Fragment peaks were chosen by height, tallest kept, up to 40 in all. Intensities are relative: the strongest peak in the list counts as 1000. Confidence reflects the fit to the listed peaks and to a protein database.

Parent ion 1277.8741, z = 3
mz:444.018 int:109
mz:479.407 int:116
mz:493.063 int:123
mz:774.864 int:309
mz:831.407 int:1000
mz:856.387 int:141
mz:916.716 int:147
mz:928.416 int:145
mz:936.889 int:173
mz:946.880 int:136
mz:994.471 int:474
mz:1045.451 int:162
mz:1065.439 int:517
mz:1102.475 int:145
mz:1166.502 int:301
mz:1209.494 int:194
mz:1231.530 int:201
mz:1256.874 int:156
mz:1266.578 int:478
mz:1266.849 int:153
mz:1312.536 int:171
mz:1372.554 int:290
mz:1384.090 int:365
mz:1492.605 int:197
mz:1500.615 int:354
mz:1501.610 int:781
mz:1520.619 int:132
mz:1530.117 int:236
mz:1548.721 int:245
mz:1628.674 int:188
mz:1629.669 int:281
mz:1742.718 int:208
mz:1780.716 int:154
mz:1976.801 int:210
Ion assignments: 831.407 (y8), 994.471 (y9), 1266.578 (y12), 1548.721 (y15), 774.864 (y15++), 856.387 (y16++), 928.416 (y18++), 1045.451 (y20++), 1102.475 (y21++), 1166.502 (y22++), 1384.090 (y26++), 1065.439 (b11), 1209.494 (b13), 1372.554 (b14), 1500.615 (b15), 1628.674 (b16), 1742.718 (b17), 1780.716 (b35++), 1492.605 (b29-NH3++), 1520.619 (b30-H2O++), 1629.669 (b16 13C)
Candidates, best first:
* (-17.03)-QPSGGQM(+15.99)HSGVGSYQQNSM(+15.99)GSYGPQGSQYGPQGGYPR - 0.90
Chemical formula: C160H231N49O58S2
Theoretical neutral mass: 3830.6074 Da
Precursor mass error: -1.8 ppm
Bond coverage: 13 of 36
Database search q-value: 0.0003
Protein match: AT-rich interactive domain-containing protein 1A (Arid1a, A2BH40)
Species: Mus musculus
Observed mass: 3830.600 Da
Order not fixed by the main ion series: Q1-V11, G12-S13, S18-M19, G20-S21, G23-Q25, G26-Q28, G30-Y35, P36-R37

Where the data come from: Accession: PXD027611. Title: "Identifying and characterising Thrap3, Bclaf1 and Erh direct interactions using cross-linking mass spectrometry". Organism of origin: Mus musculus. Experimental condition: strain: mouse embryonic stem cells; material: nuclear extract; treatment: DSSO cross-linking; extract: anti-ARID1A immunoprecipitation, high-pH reversed-phase fractionated. Cleaved with trypsin. For these measurements the instrument was Orbitrap Fusion Lumos and fragmentation was done by CID.